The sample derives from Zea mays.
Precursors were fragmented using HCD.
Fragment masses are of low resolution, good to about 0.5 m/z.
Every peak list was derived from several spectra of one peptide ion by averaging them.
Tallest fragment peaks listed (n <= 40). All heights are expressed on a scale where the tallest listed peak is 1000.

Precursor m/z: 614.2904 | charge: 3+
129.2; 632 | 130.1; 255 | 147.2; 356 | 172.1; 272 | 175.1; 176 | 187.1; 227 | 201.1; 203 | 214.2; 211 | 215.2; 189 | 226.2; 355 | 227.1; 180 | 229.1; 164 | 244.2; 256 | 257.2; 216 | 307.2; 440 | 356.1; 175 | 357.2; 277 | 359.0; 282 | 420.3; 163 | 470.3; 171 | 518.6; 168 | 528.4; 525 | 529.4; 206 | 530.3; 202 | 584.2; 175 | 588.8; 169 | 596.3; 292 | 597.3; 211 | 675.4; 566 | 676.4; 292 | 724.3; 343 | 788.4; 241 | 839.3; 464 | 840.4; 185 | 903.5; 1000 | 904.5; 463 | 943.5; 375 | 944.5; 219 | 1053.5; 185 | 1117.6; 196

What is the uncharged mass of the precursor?
1839.849 Da. Working: subtract the proton mass 1.00728 from the m/z, then multiply by 3.

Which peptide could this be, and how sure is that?
ERLEFLDVDKC(cam)EC(cam)K - 98%

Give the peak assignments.
129.2	y1-H2O
147.2	y1
307.2	y2
420.3	y6 2+
528.4	b4
529.4	b4 iso1
584.2	y9 2+
596.3	y4
675.4	b5
676.4	b5 iso1
724.3	y5
788.4	b6
839.3	y6
840.4	y6 iso1
903.5	b7
904.5	b7 iso1
1053.5	y8
1117.6	b9

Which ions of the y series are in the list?
y1, y2, y4, y5, y6, y8 and y9.

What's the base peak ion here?
m/z 903.5: b7, the first 7 residues (ERLEFLD), charge 1+.

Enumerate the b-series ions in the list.
b4, b5, b6, b7 and b9.

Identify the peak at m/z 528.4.
Identity of m/z 528.4: b4 - the first 4 residues (ERLE), charge 1+.